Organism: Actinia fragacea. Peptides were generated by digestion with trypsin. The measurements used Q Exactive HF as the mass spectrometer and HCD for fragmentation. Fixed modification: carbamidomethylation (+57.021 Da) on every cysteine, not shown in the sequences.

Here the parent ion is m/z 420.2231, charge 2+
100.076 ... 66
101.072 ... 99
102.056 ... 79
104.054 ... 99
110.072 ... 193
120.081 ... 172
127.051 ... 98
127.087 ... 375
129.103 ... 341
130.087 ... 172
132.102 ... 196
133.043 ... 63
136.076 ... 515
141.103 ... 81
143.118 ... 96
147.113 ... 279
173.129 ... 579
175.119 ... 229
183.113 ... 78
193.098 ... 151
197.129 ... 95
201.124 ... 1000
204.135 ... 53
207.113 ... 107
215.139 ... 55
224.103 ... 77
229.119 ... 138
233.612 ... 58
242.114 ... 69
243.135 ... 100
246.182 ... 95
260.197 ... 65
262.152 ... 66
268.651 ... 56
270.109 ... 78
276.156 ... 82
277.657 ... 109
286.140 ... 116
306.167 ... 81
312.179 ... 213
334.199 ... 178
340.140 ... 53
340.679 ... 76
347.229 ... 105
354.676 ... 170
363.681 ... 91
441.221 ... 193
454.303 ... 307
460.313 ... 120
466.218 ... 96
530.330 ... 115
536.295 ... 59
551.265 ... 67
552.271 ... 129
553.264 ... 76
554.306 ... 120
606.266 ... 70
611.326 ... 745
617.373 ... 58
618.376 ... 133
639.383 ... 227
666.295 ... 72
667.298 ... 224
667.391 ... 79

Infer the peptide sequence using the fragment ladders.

The 2+ precursor at m/z 420.2231 corresponds to a neutral mass of 838.432 Da.

y ions, from the C-terminus, starting at water plus a proton (19.018):
y1 175.119: +156.101 = R
y2 312.179: +137.060 = H
y3 441.221: +129.042 = E
y4 554.306: +113.085 = L/I
y5 611.326: +57.020 = G
Going from the last y ion to the whole peptide (MH+): 228.11 = a gap that may be D + L/I, or E + V, or M + P (this step gives no order)

b series, read from the N-terminus, starting from a proton (1.007):
b2 229.119: +228.112 = a gap that may be D + L/I, or E + V, or M + P (this step gives no order)
b3 286.140: +57.021 = G

What the steps support is <gap 228.112>GLEHR; they leave the rest open. Any L could be I.

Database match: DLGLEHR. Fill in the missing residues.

DL weighs 228.111, for the gap of 228.112.
The whole peptide comes to 838.430 Da, against 838.432 measured.

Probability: 0.95
Peak labels:
175.119	y1
312.179	y2
441.221	y3
554.306	y4
277.657	y4++
611.326	y5
306.167	y5++
229.119	b2
286.140	b3
536.295	y4-H2O
268.651	y4-H2O++
201.124	a2
102.056	immonium E
110.072	immonium H